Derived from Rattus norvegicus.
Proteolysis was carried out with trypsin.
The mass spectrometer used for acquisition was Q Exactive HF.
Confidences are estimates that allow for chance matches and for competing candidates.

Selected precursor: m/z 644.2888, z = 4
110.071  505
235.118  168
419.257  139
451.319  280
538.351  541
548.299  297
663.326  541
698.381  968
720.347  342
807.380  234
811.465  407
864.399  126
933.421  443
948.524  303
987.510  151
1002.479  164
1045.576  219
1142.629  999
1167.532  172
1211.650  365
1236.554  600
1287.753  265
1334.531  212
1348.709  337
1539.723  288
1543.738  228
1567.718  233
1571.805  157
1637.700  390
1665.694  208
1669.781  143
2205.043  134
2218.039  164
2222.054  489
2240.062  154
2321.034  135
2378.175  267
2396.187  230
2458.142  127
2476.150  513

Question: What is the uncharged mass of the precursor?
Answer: Evaluating 4 × (m/z − 1.00728) gives 2573.126 Da.

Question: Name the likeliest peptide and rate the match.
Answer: (tmtpro)-GGEDGSGS(ph)PHS(ph)PPHLC(cam)SK(tmtpro) (99%)

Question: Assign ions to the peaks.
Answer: 110.071 = imm. H; 235.118 = PH internal; 419.257 = b2; 451.319 = y1; 538.351 = y2; 548.299 = b3; 663.326 = b4; 698.381 = y3; 720.347 = b5; 807.380 = b6; 811.465 = y4; 864.399 = b7; 933.421 = b8-H3PO4; 948.524 = y5; 1045.576 = y6; 1142.629 = y7; 1167.532 = b10-H3PO4; 1211.650 = y8-H3PO4; 1334.531 = b11-H3PO4; 1348.709 = y9-H3PO4; 1543.738 = y10; 1665.694 = b14-H3PO4; 1669.781 = y12-H3PO4

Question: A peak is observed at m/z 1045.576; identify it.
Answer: The ion observed at m/z 1045.576 is y6. It represents the last 6 residues (PHLCSK), charge 1+.

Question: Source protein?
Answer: Serine/threonine-protein kinase WNK1 (Wnk1, Q9JIH7), residues 1766 to 1783 (shared; other genes: 1).

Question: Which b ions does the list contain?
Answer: b2, b3, b4, b5, b6 and b7.